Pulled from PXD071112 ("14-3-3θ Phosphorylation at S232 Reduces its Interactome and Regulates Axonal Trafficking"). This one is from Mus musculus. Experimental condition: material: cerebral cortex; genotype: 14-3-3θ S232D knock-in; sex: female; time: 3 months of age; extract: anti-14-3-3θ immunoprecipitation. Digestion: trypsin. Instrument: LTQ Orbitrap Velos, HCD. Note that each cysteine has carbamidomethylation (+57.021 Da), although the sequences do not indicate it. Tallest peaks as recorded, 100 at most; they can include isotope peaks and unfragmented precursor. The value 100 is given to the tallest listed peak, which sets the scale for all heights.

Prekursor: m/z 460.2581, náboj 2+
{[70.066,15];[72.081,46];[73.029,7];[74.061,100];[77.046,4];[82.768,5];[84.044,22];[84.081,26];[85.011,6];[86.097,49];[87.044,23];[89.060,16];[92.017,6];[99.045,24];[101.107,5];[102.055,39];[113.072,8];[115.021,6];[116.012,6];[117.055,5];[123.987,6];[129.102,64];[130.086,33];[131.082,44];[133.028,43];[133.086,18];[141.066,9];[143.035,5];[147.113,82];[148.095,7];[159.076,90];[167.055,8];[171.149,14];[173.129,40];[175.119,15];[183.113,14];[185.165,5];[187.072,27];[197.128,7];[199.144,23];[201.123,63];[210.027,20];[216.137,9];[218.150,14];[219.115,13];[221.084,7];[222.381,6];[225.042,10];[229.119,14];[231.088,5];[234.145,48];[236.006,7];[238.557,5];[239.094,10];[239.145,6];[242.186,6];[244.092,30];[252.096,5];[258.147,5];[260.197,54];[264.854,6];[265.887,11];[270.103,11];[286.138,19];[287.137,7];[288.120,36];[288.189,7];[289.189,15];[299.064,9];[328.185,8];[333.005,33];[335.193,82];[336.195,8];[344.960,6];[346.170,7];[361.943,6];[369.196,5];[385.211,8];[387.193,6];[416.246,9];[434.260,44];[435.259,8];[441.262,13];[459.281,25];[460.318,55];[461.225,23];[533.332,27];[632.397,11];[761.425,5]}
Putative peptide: TGEVVVTSK
Certainty: near certain, 99%
Precursor error: -0.6 ppm; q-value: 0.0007; Source protein: SRC kinase signaling inhibitor 1 (Srcin1, Q9QWI6)
Peak labels: V immonium (72.081), a1 (74.061), E-H2O immonium (84.044), K-NH3 immonium (84.081), K immonium (101.107), E immonium (102.055), y1-H2O (129.102), y1-NH3 (130.086), a2 (131.082), b2-H2O (141.066), y1 (147.113), b2 (159.076), int(VV-CO) (171.149), int(VT-CO) (173.129), int(VT-H2O) (183.113), int(GE) (187.072), int(VV) (199.144), int(VT) (201.123), y2-H2O (216.137), int(EV) (229.119), y2 (234.145), int(GEV) (286.138), b3 (288.120), int(EVV) (328.185), y3 (335.193), y3 isotope (336.195), int(GEVV) (385.211), b4 (387.193), y4-H2O (416.246), y4 (434.260), y5 (533.332), y6 (632.397)